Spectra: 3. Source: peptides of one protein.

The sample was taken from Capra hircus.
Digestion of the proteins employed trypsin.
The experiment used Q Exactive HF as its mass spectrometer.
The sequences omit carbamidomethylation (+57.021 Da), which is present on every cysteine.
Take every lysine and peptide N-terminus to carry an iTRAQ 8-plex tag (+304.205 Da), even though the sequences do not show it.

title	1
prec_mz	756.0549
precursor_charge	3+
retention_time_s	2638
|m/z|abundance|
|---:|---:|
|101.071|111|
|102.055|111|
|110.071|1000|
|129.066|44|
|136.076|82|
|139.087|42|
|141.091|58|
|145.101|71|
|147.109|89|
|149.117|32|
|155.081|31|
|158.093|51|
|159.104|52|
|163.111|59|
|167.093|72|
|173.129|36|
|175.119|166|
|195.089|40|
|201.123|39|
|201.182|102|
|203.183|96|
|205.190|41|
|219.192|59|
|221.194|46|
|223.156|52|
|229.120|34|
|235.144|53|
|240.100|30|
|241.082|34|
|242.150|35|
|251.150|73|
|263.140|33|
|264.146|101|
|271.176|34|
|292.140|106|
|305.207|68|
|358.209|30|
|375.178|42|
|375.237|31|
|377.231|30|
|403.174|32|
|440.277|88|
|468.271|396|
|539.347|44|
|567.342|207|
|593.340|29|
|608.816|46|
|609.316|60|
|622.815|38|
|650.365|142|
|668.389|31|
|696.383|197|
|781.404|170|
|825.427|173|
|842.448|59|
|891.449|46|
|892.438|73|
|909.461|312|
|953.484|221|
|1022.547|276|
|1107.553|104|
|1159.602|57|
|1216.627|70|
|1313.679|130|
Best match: YVEEQPGHLQMGFASIR [very high, 99%]
Fragment ions: 175.119 [y1], 375.237 [y3], 593.340 [y5], 650.365 [y6], 781.404 [y7], 909.461 [y8], 1022.547 [y9], 1159.602 [y10], 1216.627 [y11], 608.816 [y11^2], 1313.679 [y12], 468.271 [b1], 567.342 [b2], 696.383 [b3], 825.427 [b4], 953.484 [b5], 1107.553 [b7], 622.815 [b8^2], 158.093 [y1-17], 271.176 [y2-17], 358.209 [y3-17], 891.449 [y8-18], 892.438 [y8-17], 440.277 [a1], 539.347 [a2], 668.389 [a3], 155.081 [PG internal], 167.093 [GH-28 internal], 173.129 [SI-28 internal], 195.089 [GH internal], 201.123 [SI internal], 223.156 [HL-28 internal], 229.120 [VE internal], 242.150 [LQ internal], 251.150 [HL internal], 292.140 [PGH internal], 101.071 [Imm-Q], 102.055 [Imm-E], 110.071 [Imm-H], 136.076 [Imm-Y], 609.316 [y11^2 iso1]

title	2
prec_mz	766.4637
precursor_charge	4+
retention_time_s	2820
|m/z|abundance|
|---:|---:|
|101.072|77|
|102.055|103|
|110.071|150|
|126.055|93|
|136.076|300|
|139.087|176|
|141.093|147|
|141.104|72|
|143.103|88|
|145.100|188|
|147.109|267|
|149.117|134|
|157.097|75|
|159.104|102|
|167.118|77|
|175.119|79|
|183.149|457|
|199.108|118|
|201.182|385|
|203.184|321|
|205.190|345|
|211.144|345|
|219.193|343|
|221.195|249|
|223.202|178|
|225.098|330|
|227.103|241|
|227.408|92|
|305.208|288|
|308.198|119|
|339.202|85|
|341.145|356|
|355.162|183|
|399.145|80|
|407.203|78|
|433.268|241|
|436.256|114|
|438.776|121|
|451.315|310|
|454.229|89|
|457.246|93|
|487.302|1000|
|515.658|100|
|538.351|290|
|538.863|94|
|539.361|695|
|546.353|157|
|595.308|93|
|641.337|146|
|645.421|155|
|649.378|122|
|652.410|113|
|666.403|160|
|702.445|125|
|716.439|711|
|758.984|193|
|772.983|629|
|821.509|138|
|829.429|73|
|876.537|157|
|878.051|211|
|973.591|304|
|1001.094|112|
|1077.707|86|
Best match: QLVKPEQLPIYTAPPLQSK [very high, 99%]
Fragment ions: 451.315 [y1], 538.351 [y2], 666.403 [y3], 876.537 [y5], 438.776 [y5^2], 973.591 [y6], 487.302 [y6^2], 433.268 [b1], 546.353 [b2], 645.421 [b3], 1077.707 [b4], 539.361 [b4^2], 652.410 [b6^2], 716.439 [b7^2], 772.983 [b8^2], 821.509 [b9^2], 878.051 [b10^2], 649.378 [y3-17], 1001.094 [b12-18^2], 183.149 [LP-28 internal], 199.108 [PE-28 internal], 211.144 [LP internal], 227.103 [PE internal], 308.198 [PPL internal], 339.202 [QLP internal], 355.162 [PEQ internal], 436.256 [PPLQ internal], 101.072 [Imm-Q], 102.055 [Imm-E], 136.076 [Imm-Y]

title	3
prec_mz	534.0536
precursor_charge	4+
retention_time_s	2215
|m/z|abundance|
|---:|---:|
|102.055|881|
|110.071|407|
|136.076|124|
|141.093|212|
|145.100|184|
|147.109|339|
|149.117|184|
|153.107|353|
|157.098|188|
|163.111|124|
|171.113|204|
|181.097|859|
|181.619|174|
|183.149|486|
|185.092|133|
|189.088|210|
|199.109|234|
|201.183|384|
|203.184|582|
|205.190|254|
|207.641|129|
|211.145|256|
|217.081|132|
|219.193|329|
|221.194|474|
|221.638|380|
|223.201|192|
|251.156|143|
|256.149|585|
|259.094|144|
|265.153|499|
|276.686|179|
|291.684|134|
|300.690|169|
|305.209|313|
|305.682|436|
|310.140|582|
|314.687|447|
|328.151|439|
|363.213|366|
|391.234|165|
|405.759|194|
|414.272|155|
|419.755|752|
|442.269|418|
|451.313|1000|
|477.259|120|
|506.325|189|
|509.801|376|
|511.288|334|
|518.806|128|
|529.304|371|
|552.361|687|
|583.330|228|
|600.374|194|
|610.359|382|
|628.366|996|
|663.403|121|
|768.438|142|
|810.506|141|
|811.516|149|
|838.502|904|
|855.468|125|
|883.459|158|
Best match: HSVPLPTELSSETK [very high, 99%]
Fragment ions: 451.313 [y1], 552.361 [y2], 276.686 [y2^2], 768.438 [y4], 855.468 [y5], 442.269 [b1], 221.638 [b1^2], 529.304 [b2], 265.153 [b2^2], 628.366 [b3], 314.687 [b3^2], 363.213 [b4^2], 838.502 [b5], 419.755 [b5^2], 518.806 [b7^2], 583.330 [b8^2], 663.403 [y3-18], 511.288 [b2-18], 256.149 [b2-18^2], 610.359 [b3-18], 305.682 [b3-18^2], 509.801 [b7-18^2], 414.272 [a1], 600.374 [a3], 810.506 [a5], 217.081 [SE internal], 310.140 [PTE-18 internal], 328.151 [PTE internal], 102.055 [Imm-E], 110.071 [Imm-H], 305.209 [tag ion]

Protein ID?
MICOS complex subunit (APOOL, A0A452DYZ3).

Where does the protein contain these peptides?
QLVKPEQLPIYTAPPLQSK (30-48), YVEEQPGHLQMGFASIR (49-65), HSVPLPTELSSETK (213-226).

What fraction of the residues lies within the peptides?
50 of 260 residues (19%).